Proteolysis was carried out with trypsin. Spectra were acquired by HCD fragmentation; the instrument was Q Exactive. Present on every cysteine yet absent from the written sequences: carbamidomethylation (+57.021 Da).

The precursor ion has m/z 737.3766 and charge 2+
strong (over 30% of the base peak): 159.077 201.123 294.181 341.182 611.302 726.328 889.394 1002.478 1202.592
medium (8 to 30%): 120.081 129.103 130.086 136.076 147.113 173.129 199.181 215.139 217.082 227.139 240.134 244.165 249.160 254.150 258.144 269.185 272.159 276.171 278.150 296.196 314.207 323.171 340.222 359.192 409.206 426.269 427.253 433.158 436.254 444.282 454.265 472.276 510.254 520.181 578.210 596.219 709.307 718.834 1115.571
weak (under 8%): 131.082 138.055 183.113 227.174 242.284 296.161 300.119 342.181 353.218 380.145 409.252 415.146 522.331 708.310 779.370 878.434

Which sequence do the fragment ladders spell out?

From precursor m/z 737.3766 and charge 2+, the neutral mass comes to 1472.739 Da.

Stepping through the y ions from the C-terminus, beginning from water plus a proton (19.018):
y1 147.113: +128.095 = K
y2 294.181: +147.068 = F
y3 409.206: +115.025 = D
y4 510.254: +101.048 = T
y5 611.302: +101.048 = T
y6 726.328: +115.026 = D
y7 889.394: +163.066 = Y
y8 1002.478: +113.084 = L/I
y9 1115.571: +113.093 = L/I
y10 1202.592: +87.021 = S
Delta (MH+ - last y): 271.15 = a gap (residues unknown)

From the N-terminus, the b series, with one proton (1.007) as its origin:
b2 159.077: +158.070 = a gap that fits A + S, or G + T (order open)
b3 272.159: +113.082 = L/I
b4 359.192: +87.033 = S
b5 472.276: +113.084 = L/I

Together the steps give [gap 158.070]LSLLYDTTDFK, with each open stretch written as its mass. Mass does not tell L from I, so L stands for either.

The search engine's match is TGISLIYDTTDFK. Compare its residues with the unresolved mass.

158.070: TG, 158.069 by calculation
Whole peptide: calculated 1472.740 Da, measured 1472.739.

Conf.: 99%
Fragment assignments:
ion	m/z
y1	147.113
y2	294.181
y3	409.206
y4	510.254
y5	611.302
y6	726.328
y7	889.394
y8	1002.478
y9	1115.571
y10	1202.592
b2	159.077
b3	272.159
b4	359.192
b5	472.276
y1-H2O	129.103
y1-NH3	130.086
y2-H2O	276.171
y6-NH3	709.307
b3-H2O	254.150
b4-H2O	341.182
b5-H2O	454.265
a2	131.082
a3	244.165
a5	444.282
IS-CO internal	173.129
IS-H2O internal	183.113
LI-CO internal	199.181
IS internal	201.123
DT internal	217.082
LI internal	227.174
GIS-H2O internal	240.134
GIS internal	258.144
ISL-H2O internal	296.196
ISL internal	314.207
YDT internal	380.145
DTTD internal	433.158
F immonium	120.081
Y immonium	136.076